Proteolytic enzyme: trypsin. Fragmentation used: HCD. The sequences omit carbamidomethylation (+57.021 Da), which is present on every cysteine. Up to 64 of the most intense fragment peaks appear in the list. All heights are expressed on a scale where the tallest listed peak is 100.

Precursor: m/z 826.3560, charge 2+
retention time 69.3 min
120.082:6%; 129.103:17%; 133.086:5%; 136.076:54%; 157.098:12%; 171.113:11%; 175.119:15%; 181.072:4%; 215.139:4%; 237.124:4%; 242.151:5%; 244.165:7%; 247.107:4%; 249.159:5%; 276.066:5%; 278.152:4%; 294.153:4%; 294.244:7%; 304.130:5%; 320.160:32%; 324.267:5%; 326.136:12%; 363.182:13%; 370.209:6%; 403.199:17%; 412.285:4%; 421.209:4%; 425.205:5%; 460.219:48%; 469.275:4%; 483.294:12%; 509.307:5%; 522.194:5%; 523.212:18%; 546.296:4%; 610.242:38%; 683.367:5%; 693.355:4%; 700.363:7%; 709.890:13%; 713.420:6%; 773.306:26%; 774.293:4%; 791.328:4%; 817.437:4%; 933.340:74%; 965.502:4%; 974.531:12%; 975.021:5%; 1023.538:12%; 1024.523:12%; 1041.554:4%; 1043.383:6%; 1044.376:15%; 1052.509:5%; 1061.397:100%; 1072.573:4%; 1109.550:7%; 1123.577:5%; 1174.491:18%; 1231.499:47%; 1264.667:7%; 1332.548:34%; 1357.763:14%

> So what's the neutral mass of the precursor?
Result 1650.697 Da; calc: (m/z − 1.00728) × 2.

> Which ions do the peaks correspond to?
175.119 y1 +R, 363.182 y3 +GM, 523.212 y4 +C, 610.242 y5 +S, 773.306 y6 +Y, 933.340 y7 +C, 1061.397 y8 +Q, 1174.491 y9 +I, 1231.499 y10 +G, 1332.548 y11 +T, 157.098 b1 +(carb)-L, 320.160 b2 +Y, 421.209 b3 +T, 1043.383 y8-H2O, 1044.376 y8-NH3, 522.194 y8-H2O++, 403.199 b3-H2O, 460.219 b4-H2O, 129.103 a1, 171.113 internal-GI, 242.151 internal-IQ, 136.076 imm(Y)

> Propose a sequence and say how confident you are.
(carb)-LYTGIQCYSCGMR [very strong, 99%]

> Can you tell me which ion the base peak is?
Assignment for m/z 1061.397: y8, i.e. the last 8 residues (QCYSCGMR), charge 1+.

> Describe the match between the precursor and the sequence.
The calculated value is m/z 826.3549, and the resulting error is +1.3 ppm.